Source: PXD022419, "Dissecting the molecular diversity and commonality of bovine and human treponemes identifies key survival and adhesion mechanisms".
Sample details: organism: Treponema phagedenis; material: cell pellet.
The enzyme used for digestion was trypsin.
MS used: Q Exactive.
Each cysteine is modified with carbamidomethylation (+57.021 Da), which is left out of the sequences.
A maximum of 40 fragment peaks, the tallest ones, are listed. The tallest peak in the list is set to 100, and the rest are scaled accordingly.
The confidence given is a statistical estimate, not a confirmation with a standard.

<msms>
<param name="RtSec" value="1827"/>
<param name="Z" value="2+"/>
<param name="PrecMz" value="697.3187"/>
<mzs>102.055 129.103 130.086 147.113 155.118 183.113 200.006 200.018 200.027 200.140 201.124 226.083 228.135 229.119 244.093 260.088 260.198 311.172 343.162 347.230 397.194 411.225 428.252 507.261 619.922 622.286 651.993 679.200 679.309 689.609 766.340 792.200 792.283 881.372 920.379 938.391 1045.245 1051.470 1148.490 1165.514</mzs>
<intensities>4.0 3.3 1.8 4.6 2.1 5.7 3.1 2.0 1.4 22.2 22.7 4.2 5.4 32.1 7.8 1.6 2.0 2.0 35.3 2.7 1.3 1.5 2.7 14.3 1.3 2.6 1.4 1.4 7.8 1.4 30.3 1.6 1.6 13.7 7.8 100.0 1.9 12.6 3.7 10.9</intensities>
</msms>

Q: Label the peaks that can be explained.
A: [(102.055, "imm. E"), (129.103, "y1-H2O"), (130.086, "y1-NH3"), (147.113, "y1"), (200.140, "internal-NI-CO"), (201.124, "a2"), (226.083, "internal-EN-H2O"), (228.135, "internal-NI"), (229.119, "b2"), (244.093, "internal-EN"), (260.088, "internal-GDS"), (260.198, "y2"), (343.162, "b3"), (347.230, "y3"), (507.261, "y4"), (622.286, "y5"), (679.309, "y6"), (766.340, "y7"), (881.372, "y8"), (920.379, "y9-H2O"), (938.391, "y9"), (1051.470, "y10"), (1148.490, "y11-NH3"), (1165.514, "y11")]

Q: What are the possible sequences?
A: VENIGDSGDCSIK [99%]

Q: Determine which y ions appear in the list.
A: y1, y2, y3, y4, y5, y6, y7, y8, y9, y10 and y11.

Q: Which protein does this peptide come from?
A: Gfo/Idh/MocA family oxidoreductase (FUT82_16475, A0AAE6IW30, Treponema phagedenis), residues 286 to 298 (shared; other genes: 1).